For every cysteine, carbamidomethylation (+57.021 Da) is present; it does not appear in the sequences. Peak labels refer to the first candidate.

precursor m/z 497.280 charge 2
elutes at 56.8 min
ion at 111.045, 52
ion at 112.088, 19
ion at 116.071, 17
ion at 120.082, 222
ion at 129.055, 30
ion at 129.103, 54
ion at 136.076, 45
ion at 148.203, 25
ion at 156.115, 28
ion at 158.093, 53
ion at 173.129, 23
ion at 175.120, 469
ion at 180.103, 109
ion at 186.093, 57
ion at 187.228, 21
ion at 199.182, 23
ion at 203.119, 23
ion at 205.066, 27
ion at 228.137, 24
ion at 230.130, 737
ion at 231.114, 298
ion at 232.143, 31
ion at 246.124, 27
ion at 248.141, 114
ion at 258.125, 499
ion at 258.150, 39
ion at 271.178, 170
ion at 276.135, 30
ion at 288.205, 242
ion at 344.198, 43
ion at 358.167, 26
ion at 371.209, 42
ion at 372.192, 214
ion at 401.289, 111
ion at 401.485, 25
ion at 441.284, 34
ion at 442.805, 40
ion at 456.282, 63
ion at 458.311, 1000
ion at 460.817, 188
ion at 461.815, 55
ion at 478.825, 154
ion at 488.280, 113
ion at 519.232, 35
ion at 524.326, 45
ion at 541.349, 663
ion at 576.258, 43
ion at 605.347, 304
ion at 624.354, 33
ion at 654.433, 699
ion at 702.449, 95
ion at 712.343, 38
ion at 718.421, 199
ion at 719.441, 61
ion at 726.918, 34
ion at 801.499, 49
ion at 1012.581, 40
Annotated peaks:
175.12: y1 +R
288.21: y2 +L
401.29: y3 +L
458.31: y4 +G
605.35: y5 +M[Oxidation]
718.42: y6 +L
276.14: b2 +QF
158.09: y1-17
271.18: y2-17
441.28: y4-17
541.35: y5-64
654.43: y6-64
801.50: y7-64
258.13: b2-18
371.21: b3-18
372.19: b3-17
519.23: b4-17
576.26: b5-17
248.14: a2
488.28: precursor-18^2
205.07: internal M[Oxidation]G
112.09: immonium R-17
120.08: immonium F
Best match: QFLM[Oxidation]GLLR
Confidence: 0.90
Mods: oxidation on M4; Formula: C45H76N12O11S; Monoisotopic mass: 992.5477 Da; Source protein: Matrilin-4 (MATN4, O95460); Protein's organism: Homo sapiens; Order taken from the database: Q1-F2

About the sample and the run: Sampled organism(s): Homo sapiens. The peptides result from digestion with trypsin. Fragmentation technique: HCD.